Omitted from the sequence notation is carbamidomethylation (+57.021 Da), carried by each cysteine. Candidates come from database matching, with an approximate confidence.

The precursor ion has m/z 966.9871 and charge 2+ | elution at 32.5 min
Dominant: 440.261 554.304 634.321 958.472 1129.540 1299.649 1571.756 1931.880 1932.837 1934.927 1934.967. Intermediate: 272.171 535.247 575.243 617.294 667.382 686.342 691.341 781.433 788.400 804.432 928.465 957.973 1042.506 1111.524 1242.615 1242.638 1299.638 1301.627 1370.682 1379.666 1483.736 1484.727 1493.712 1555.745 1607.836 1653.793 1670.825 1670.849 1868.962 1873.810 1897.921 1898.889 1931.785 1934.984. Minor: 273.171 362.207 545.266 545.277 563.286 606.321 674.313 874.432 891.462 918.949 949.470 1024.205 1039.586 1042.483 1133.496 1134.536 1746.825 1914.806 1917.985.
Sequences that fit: {"VYVSNAGLSNM(ox)NINPAPR": "99%"}
Mods: oxidation on M11
Molecular formula: C82H133N25O27S
Calculated mass: 1931.9523 Da
Mass error: +3.8 ppm
Share of listed intensity explained: 57%
Cleavages seen: 14 of 17
From protein: Uncharacterized protein (D1632_06705, A0A3M7L999)
Species: Chryseobacterium nematophagum
Residues whose order the peaks leave open: V1-Y2, P15-A16, P17-R18
Ion assignments:
272.171 y2
362.207 b3
440.261 y4
545.277 b5-H2O
554.304 y5
563.286 b5
606.321 a6
617.294 b6-NH3
634.321 b6
667.382 y6
674.313 b7-NH3
691.341 b7
781.433 y7
804.432 b8
874.432 b9-NH3
891.462 b9
928.465 y8
957.973 prec-H2O(2+)
958.472 prec-NH3(2+)
1042.506 y9
1111.524 y10-H2O
1129.540 y10
1134.536 b11-H2O
1242.615 y11
1299.649 y12
1370.682 y13
1379.666 b13
1484.727 y14
1493.712 b14
1571.756 y15
1653.793 y16-NH3
1670.825 y16

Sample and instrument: The sample comes from Chryseobacterium nematophagum. Sample details: material: culture supernatant (secreted proteins); time: overnight culture; extract: TCA precipitation. Proteins were digested with trypsin. Measurements were performed with timsTOF HT as the instrument.